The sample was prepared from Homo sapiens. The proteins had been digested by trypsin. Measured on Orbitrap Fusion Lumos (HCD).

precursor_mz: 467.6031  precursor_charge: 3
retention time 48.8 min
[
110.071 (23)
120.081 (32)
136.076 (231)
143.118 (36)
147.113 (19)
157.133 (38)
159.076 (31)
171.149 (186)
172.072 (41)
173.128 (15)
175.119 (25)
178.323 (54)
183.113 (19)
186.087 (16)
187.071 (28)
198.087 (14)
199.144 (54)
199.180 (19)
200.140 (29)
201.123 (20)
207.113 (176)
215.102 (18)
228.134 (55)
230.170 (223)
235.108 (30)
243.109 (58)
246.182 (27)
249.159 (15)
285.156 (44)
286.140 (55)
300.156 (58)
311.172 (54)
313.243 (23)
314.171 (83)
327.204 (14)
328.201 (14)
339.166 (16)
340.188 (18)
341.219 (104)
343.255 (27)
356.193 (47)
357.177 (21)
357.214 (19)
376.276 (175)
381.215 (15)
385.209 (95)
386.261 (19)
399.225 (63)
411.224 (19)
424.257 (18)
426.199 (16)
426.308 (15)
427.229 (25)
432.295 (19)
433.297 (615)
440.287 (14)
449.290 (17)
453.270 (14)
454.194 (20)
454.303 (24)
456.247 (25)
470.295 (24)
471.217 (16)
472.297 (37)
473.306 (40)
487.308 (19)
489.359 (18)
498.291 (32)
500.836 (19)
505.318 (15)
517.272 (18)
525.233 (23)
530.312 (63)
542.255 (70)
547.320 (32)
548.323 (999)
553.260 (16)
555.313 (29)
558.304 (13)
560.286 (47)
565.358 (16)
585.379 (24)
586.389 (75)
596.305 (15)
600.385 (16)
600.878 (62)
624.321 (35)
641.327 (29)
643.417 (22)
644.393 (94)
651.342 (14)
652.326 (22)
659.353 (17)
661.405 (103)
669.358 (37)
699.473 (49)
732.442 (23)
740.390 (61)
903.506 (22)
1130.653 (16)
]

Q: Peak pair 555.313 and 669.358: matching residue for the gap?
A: The gap is 114.045, which matches asparagine (N), residue mass 114.043.

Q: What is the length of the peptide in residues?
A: Residue count: 12.

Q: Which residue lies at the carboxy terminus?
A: Lysine, K.

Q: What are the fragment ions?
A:
- y1, 376.276
- y2, 433.297
- y3, 548.323
- y4, 661.405
- y5, 732.442
- y7, 903.506
- b2, 199.144
- b3, 314.171
- b4, 385.209
- b5, 498.291
- b6, 555.313
- b7, 669.358
- b8, 740.390
- y3-H2O, 530.312
- b7-H2O, 651.342
- b7-NH3, 652.326
- a2, 171.149
- a4, 357.214
- a5, 470.295
- int DA-CO, 159.076
- int GN, 172.072
- int NA, 186.087
- int DA, 187.071
- int VD, 215.102
- int GNA, 243.109
- int LGN, 285.156
- int VDA, 286.140
- int DAL, 300.156
- int ALGN, 356.193
- int DALG, 357.177
- int VDAL, 399.225
- whole tag, 230.170

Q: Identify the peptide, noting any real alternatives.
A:
  VVDALGNAIDGK(+229.16) (firm)

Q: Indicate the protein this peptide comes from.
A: ATP synthase F(1) complex subunit alpha, mitochondrial (ATP5F1A, P25705), residues 150 to 161.

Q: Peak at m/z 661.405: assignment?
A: The ion y4 gives the peak at m/z 661.405; it corresponds to the last 4 residues (IDGK), charge 1+.